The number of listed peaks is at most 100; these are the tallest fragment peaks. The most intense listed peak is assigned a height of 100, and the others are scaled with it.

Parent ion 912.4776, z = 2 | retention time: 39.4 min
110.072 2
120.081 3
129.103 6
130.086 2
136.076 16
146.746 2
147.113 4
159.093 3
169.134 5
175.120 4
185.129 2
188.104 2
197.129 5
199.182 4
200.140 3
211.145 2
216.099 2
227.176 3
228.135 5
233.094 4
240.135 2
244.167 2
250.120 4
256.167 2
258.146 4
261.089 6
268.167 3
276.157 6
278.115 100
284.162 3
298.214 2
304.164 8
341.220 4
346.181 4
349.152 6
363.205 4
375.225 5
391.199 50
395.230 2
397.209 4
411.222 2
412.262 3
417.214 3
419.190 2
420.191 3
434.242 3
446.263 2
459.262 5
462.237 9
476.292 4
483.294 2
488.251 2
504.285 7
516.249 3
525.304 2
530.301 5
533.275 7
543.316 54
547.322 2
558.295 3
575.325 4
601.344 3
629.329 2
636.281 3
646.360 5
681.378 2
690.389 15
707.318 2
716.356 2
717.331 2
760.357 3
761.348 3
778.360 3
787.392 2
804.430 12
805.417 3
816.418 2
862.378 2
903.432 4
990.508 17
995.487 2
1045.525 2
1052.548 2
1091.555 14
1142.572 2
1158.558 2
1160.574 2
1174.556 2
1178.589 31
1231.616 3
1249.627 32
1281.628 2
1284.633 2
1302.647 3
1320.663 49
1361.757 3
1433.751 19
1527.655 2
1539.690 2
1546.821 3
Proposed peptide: YNIIAASTWNFPAVEK
Match confidence: 99%
Molecular formula: C86H126N20O24
Measured neutral mass: 1822.941 Da
What each peak is:
| m/z | ion |
|---|---|
| 120.081 | imm. F |
| 129.103 | y1-H2O+ |
| 130.086 | y1-NH3+ |
| 136.076 | imm. Y |
| 147.113 | y1+ |
| 159.093 | imm. W |
| 185.129 | int. IA |
| 199.182 | int. II-CO |
| 200.140 | int. NI-CO |
| 227.176 | int. II |
| 228.135 | int. NI |
| 250.120 | a2+ |
| 256.167 | int. IAA |
| 258.146 | y2-H2O+ |
| 261.089 | b2-NH3+ |
| 268.167 | int. PAV |
| 276.157 | y2+ |
| 278.115 | b2+ |
| 298.214 | int. IIA |
| 341.220 | int. NII |
| 363.205 | a3+ |
| 375.225 | y3+ |
| 391.199 | b3+ |
| 397.209 | int. PAVE |
| 446.263 | y4+ |
| 476.292 | a4+ |
| 504.285 | b4+ |
| 525.304 | y5-H2O+ |
| 543.316 | y5+ |
| 547.322 | a5+ |
| 558.295 | b5-NH3+ |
| 575.325 | b5+ |
| 629.329 | b6-NH3+ |
| 646.360 | b6+ |
| 690.389 | y6+ |
| 804.430 | y7+ |
| 990.508 | y8+ |
| 1091.555 | y9+ |
| 1160.574 | y10-H2O+ |
| 1178.589 | y10+ |
| 1231.616 | y11-H2O+ |
| 1249.627 | y11+ |
| 1281.628 | b11+ |
| 1302.647 | y12-H2O+ |
| 1320.663 | y12+ |
| 1433.751 | y13+ |
| 1546.821 | y14+ |

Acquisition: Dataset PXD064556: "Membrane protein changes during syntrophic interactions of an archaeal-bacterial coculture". Organisms in this study: Nitratidesulfovibrio vulgaris str. Hildenborough and Methanococcus maripaludis S2. Proteins were digested with trypsin. The instrument in this experiment was Orbitrap Exploris 480; ions were fragmented by HCD.